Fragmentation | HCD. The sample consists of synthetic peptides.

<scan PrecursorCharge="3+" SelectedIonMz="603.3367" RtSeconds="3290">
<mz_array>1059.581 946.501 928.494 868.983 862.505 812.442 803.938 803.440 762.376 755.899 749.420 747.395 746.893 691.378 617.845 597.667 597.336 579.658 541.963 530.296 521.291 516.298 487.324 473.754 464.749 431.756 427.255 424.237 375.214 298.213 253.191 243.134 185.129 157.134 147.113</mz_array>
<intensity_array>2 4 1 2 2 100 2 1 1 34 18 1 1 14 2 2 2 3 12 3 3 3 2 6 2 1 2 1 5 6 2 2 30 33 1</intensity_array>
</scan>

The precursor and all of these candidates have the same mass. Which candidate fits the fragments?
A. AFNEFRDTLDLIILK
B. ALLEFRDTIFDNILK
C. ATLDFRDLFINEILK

The answer is B, ALLEFRDTIFDNILK. The matched b and y ions number 2 for A, 18 for B and 2 for C.

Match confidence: 0.99
Peak labels: y13^2 (812.442) | y12^2 (755.899) | a2 (157.134) | b2 (185.129) | y6 (749.420) | y11^2 (691.378) | y13^3 (541.963) | b3 (298.213) | b8^2 (473.754) | y6^2 (375.214) | b8 (946.501) | y14^3 (579.658) | b9^2 (530.296) | b9-H2O^2 (521.291) | y14^2 (868.983) | prec-NH3^3 (597.667) | b4 (427.255) | b8-H2O^2 (464.749) | y7 (862.505) | prec-H2O^3 (597.336) | b9 (1059.581) | y13-H2O^2 13C (803.938) | y10^2 (617.845) | internal LE (243.134) | y4 (487.324) | y7^2 (431.756) | y1 (147.113) | y12-H2O^2 13C (747.395) | y12-H2O^2 (746.893) | y13-H2O^2 (803.440) | b8-H2O (928.494)